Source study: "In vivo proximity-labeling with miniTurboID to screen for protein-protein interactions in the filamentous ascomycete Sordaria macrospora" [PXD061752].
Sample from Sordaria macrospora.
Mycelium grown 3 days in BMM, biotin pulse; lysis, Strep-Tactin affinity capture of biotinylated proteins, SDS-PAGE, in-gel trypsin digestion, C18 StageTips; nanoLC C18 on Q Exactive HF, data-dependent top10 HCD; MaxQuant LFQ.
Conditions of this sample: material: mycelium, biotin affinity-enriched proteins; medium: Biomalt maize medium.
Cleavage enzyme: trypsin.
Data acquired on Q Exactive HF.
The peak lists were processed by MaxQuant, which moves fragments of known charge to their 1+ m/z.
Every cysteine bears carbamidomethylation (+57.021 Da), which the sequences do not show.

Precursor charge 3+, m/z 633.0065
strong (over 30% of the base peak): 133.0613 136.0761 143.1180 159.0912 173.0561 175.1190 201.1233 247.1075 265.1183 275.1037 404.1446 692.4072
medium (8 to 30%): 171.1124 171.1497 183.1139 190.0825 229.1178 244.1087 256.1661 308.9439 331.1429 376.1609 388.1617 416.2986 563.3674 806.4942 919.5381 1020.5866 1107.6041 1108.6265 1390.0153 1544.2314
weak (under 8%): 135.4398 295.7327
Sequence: EYEVVGLSTNIEFLKR (0.90)
Mass error: -0.8 ppm; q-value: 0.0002; Protein: Uncharacterized protein (SMACR_01282, A0A8S8ZXI4); Position in protein: 465-480; Observed mass: 1895.998 Da; Order not fixed by the main ion series: E1-S8, N10-I11, L14-K15
Peak annotations: a2 = 265.1183, imm Y = 136.0761, b2-18 = 275.1037, y1 = 175.1190, int. GL-28 = 143.1180, b3-18 = 404.1446, int. LS = 201.1233, y5 = 692.4072, y4 = 563.3674, int. LS-18 = 183.1139, int. VVG = 256.1661, y7 = 919.5381, int. GL = 171.1124, int. EV = 229.1178, y8 = 1020.5866, y3 = 416.2986